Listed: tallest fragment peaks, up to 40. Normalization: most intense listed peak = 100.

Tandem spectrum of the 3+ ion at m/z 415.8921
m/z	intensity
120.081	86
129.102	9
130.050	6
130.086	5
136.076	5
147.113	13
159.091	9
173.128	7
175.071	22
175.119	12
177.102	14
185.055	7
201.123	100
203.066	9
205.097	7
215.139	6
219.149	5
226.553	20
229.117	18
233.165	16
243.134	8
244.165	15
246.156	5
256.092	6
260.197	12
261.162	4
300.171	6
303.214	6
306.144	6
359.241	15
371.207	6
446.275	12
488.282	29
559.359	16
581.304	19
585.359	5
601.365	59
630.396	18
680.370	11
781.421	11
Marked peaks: {"imm F": 120.081, "y1-H2O": 129.102, "y1-NH3": 130.086, "imm Y": 136.076, "y1": 147.113, "a2": 233.165, "b2": 261.162, "b3-H2O": 300.171, "y2": 303.214, "internal GFT": 306.144, "y4": 581.304, "y5": 680.370, "y6": 781.421}
Likeliest peptide: FLGFTVYDRK 99%
Molecular formula: C60H88N14O15; Mass error: -0.7 ppm; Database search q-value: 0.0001; Protein match: Monosaccharide ABC transporter ATP-binding protein, CUT2 family (Ferpe_1691, H9UE06); Protein positions: 392-401; Measured neutral mass: 1244.654 Da; Residues the ladder does not order: F1-L2, G3-F4, Y7-D8

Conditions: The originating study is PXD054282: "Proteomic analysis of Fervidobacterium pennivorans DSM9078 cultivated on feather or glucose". This sample is of Fervidobacterium pennivorans DSM 9078 origin. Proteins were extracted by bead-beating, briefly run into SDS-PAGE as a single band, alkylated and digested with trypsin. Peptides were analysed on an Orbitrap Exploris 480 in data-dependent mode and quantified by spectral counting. Recorded for this sample: strain: DSM 9078; genome: CP003260. Peptides were produced with trypsin as the protease. Mass spectrometer used: Orbitrap Exploris 480.